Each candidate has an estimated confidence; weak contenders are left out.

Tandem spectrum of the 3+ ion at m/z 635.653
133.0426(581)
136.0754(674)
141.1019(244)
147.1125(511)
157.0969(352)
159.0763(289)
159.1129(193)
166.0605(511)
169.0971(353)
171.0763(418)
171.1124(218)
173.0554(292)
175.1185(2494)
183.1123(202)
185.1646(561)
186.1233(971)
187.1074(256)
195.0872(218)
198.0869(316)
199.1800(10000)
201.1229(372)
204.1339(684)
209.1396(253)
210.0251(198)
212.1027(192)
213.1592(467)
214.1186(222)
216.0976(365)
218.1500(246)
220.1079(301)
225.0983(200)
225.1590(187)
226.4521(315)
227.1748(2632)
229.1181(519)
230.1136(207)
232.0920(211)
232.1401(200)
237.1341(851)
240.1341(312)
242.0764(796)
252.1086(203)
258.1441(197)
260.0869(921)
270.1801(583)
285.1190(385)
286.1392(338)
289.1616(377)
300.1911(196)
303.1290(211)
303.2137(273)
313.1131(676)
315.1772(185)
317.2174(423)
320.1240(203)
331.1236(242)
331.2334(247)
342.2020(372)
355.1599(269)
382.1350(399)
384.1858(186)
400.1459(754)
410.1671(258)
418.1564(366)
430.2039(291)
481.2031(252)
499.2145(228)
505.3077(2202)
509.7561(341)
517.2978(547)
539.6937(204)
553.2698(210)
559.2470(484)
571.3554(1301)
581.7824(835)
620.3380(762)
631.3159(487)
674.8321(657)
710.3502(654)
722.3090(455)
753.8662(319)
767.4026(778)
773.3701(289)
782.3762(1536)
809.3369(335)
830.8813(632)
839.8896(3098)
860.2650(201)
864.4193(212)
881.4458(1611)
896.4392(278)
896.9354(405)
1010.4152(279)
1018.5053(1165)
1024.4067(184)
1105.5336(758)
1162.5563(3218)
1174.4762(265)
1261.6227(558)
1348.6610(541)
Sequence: LLDGSASVGSHNFDTTKR
Assignment confidence: 99%
Elemental formula: C80H129N25O29
Bond coverage: 16 of 17
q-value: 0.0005
Source protein: Collagen alpha-1(VI) chain (COL6A1, P12109)
Location: 833-850
Taxon: Homo sapiens
Neutral mass: 1903.937 Da
Termini: one end was not made by the enzyme
Residues the ladder does not order: none
Matched peaks:
internal-VG	157.0969
internal-SA	159.0763
internal-SV-CO	159.1129
internal-SV-H2O	169.0971
internal-DG	173.0554
y1	175.1185
internal-SV	187.1074
internal-GSA-H2O	198.0869
a2	199.1800
internal-LD-CO	201.1229
internal-GSA	216.0976
internal-SH	225.0983
b2	227.1748
internal-LD	229.1181
internal-ASV-H2O	240.1341
internal-DGS-H2O	242.0764
internal-HN	252.1086
internal-ASV	258.1441
internal-DGS	260.0869
internal-LDG	286.1392
internal-GSAS	303.1290
y2	303.2137
internal-DGSA	331.1236
b3	342.2020
y4	505.3077
y8²⁺	509.7561
y9²⁺	553.2698
y10²⁺	581.7824
y5	620.3380
y11²⁺	631.3159
y12²⁺	674.8321
y13²⁺	710.3502
y14²⁺	753.8662
y6	767.4026
y15-H2O²⁺	773.3701
y15²⁺	782.3762
y16-H2O²⁺	830.8813
y16²⁺	839.8896
y7-NH3	864.4193
y7	881.4458
y17²⁺	896.4392
y17²⁺ isotope	896.9354
y8	1018.5053
y9	1105.5336
y10	1162.5563
y11	1261.6227
y12	1348.6610

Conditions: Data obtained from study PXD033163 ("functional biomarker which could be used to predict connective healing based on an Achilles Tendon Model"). Sample species: Homo sapiens. Protease: trypsin. Fragment ions were generated by HCD.